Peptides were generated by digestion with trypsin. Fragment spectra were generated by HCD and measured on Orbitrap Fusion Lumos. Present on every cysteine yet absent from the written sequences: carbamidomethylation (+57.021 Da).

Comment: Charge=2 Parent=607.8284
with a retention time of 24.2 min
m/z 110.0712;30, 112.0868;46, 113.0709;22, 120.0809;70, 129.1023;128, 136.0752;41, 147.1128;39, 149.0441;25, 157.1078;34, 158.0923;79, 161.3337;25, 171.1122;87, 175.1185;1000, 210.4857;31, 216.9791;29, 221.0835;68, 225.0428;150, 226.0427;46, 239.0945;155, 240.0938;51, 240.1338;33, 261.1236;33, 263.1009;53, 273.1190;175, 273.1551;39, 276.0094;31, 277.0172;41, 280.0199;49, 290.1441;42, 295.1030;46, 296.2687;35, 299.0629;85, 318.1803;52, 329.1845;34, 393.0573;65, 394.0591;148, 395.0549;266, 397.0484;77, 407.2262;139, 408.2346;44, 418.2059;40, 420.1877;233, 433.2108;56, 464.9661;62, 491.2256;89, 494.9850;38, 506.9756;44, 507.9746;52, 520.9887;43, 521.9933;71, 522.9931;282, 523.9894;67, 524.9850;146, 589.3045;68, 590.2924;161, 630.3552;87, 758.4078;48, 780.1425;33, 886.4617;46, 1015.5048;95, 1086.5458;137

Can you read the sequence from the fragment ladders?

A neutral mass of 1213.642 Da follows from the precursor at m/z 607.8284 with charge 2+.

For the y series, read from the C-terminus and start from water plus a proton (19.018):
y1 175.1185: +156.1007 = R
y2 290.1441: +115.0256 = D
y 630.3552: +340.2111 = an unresolved gap
y 758.4078: +128.0526 = Q
y 886.4617: +128.0539 = Q
y 1015.5048: +129.0431 = E
y 1086.5458: +71.0410 = A
How far from the last y ion to MH+? 128.10 = K

Together the steps give KAEQQ[gap 340.2111]DR, with each open stretch written as its mass.

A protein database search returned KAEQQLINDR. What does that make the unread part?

LIN weighs 340.211, for the gap of 340.2111.
Calculated mass 1213.641 Da; observed 1213.642 Da.

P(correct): 0.99
Fragment annotation: 175.1185 = y1, 290.1441 = y2, 630.3552 = y5, 758.4078 = y6, 886.4617 = y7, 1015.5048 = y8, 1086.5458 = y9, 329.1845 = b3, 157.1078 = y1-H2O, 158.0923 = y1-NH3, 273.1190 = y2-NH3, 112.0868 = R-NH3 immonium